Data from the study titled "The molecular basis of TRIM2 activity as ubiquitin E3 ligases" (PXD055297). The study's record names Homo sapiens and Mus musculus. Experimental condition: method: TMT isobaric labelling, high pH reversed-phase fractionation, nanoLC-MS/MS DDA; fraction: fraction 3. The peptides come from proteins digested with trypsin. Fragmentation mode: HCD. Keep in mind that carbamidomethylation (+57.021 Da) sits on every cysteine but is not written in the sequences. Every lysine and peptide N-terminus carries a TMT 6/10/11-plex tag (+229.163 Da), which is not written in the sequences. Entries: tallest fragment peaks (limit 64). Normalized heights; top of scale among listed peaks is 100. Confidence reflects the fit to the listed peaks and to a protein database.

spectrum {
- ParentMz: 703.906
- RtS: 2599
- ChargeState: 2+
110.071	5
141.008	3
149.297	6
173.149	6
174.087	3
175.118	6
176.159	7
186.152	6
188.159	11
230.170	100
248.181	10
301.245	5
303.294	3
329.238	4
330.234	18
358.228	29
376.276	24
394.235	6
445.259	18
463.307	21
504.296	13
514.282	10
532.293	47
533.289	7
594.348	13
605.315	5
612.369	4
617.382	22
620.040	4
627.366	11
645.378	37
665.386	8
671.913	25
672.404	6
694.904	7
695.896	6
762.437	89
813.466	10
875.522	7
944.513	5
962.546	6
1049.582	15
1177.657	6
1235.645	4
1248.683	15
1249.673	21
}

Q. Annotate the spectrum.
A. 376.276 y1 +K, 463.307 y2 +S, 594.348 y3 +M, 665.386 y4 +A, 762.437 y5 +P, 875.522 y6 +L, 962.546 y7 +S, 1049.582 y8 +S, 358.228 b1 +Q, 445.259 b2 +S, 532.293 b3 +S, 645.378 b4 +L, 813.466 b6 +PA, 944.513 b7 +M, 514.282 b3-H2O, 627.366 b4-H2O, 330.234 a1, 504.296 a3, 617.382 a4, 694.904 p-H2O²⁺, 230.170 intact tag

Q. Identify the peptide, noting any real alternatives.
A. QSSLPAMSK
Estimated confidence: confident, 99%

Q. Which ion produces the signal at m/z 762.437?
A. m/z: 762.437 | Ion: y5 | Description: the last 5 residues (PAMSK), charge 1+